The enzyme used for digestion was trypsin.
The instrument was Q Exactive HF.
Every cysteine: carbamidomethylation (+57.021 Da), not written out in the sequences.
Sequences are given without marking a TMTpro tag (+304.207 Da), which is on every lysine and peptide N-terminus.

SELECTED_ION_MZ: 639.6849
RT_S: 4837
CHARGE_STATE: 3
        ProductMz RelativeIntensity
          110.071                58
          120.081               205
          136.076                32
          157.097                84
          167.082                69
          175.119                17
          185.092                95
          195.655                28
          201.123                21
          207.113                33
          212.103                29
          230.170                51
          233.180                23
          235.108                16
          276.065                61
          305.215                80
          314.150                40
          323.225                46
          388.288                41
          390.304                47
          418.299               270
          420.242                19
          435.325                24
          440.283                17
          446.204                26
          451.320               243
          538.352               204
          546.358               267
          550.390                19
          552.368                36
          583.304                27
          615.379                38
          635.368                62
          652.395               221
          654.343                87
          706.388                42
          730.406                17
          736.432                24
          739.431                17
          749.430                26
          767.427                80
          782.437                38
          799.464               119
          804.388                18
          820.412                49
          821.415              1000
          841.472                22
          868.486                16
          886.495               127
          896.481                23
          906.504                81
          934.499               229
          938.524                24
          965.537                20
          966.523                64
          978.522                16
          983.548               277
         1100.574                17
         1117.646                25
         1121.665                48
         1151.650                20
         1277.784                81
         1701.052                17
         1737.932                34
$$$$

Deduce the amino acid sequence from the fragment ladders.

Neutral mass 1916.033 Da (precursor m/z 639.6849, 3+).

Reading from the C-terminal end, the y series starts at water plus a proton (19.018):
y1 451.320: +432.302 = K(+304.21)
y2 538.352: +87.032 = S
y3 652.395: +114.043 = N
y4 799.464: +147.069 = F
y5 886.495: +87.031 = S
y6 983.548: +97.053 = P
What remains between the final y ion and the whole peptide (MH+)? 933.49 = an open gap

b series, N-terminal end first, starting from the mass of a proton (1.007):
b1 418.299: +417.292 = L/I with the terminal +304.21
b2 546.358: +128.059 = Q
b3 706.388: +160.030 = C(+57.02)
b4 821.415: +115.027 = D
b5 934.499: +113.084 = L/I

The peptide matched here is IQCDIPSFNSK; its mass is calculated as 1916.032 Da. The steps do not tell L from I, so the letters chosen there are not shown by the ladders.

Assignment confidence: secure
Fragment ions: y1 at 451.32, y2 at 538.35, y3 at 652.40, y4 at 799.46, y5 at 886.50, y6 at 983.55, b1 at 418.30, b2 at 546.36, b3 at 706.39, b4 at 821.42, b5 at 934.50, y3-NH3 at 635.37, y4-NH3 at 782.44, y5-H2O at 868.49, y6-H2O at 965.54, y6-NH3 at 966.52, b4-NH3 at 804.39, b7-H2O at 1100.57, a1 at 390.30, a5 at 906.50, PS-CO internal at 157.10, PS-H2O internal at 167.08, PS internal at 185.09, SF-CO internal at 207.11, SF internal at 235.11, CD internal at 276.07, PSFN internal at 446.20, Imm-F at 120.08, cleaved tag at 305.22